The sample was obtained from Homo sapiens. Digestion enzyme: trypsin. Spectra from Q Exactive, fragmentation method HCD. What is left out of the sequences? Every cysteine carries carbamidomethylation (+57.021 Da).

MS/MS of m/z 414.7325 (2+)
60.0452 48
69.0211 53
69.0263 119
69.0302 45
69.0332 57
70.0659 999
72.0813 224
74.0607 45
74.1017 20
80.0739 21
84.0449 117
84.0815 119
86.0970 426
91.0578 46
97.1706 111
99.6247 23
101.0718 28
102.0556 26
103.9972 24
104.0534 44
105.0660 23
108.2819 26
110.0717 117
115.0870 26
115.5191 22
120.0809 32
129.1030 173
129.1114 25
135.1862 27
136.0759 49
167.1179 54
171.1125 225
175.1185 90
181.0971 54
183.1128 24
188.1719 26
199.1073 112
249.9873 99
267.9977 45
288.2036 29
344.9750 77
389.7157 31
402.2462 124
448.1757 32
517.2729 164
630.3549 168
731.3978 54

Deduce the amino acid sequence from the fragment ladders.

Charge 2+ and m/z 414.7325 put the neutral mass of the precursor at 827.450 Da.

The y ladder begins at 19.018 (water plus a proton) and is read from the C-terminus:
y1 175.1185: +156.1007 = R
y3 402.2462: +227.1277 = possibly A + R, or L/I + N, or Q + V (order not shown)
y4 517.2729: +115.0267 = D
y5 630.3549: +113.0820 = L/I
y6 731.3978: +101.0429 = T
How far from the last y ion to MH+? 97.06 = P

These steps get as far as PTLD(227.1277 Da)R, leaving the gaps open. Any L could be I.

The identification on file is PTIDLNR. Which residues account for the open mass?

Gap 227.1277 -> LN (227.127)
Whole peptide: calculated 827.450 Da, measured 827.450.

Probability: 90%
Alternative assignments: PTLDLNR (prob. 5%)
Annotation (top candidate):
* 70.0659 = immonium P
* 86.0970 = immonium L/I
* 171.1125 = a2
* 630.3549 = y5
* 517.2729 = y4
* 402.2462 = y3
* 199.1073 = b2
* 175.1185 = y1
* 181.0971 = b2-H2O
* 731.3978 = y6
* 74.0607 = immonium T